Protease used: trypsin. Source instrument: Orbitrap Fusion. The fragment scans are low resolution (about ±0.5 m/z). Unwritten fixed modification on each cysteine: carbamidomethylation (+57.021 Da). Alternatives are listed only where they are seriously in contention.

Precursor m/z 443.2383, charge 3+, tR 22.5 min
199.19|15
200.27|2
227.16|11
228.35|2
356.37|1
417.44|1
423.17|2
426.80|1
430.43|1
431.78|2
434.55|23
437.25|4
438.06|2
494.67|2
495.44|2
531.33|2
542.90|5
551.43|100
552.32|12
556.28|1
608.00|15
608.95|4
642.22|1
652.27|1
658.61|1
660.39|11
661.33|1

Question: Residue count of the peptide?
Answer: 11 residues.

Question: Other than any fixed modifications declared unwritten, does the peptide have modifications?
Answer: The answer is no.

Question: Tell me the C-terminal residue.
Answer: Lysine [K].

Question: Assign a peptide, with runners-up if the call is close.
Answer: LLLHQANDFEK (prob. 99%)

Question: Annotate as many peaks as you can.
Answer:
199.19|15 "a2"
200.27|2 "n/a"
227.16|11 "b2"
228.35|2 "n/a"
356.37|1 "n/a"
417.44|1 "n/a"
423.17|2 "y3"
426.80|1 "n/a"
430.43|1 "n/a"
431.78|2 "n/a"
434.55|23 "n/a"
437.25|4 "prec-H2O^3+"
438.06|2 "n/a"
494.67|2 "y8^2+"
495.44|2 "n/a"
531.33|2 "n/a"
542.90|5 "n/a"
551.43|100 "y9^2+"
552.32|12 "n/a"
556.28|1 "n/a"
608.00|15 "y10^2+"
608.95|4 "n/a"
642.22|1 "n/a"
652.27|1 "n/a"
658.61|1 "n/a"
660.39|11 "n/a"
661.33|1 "n/a"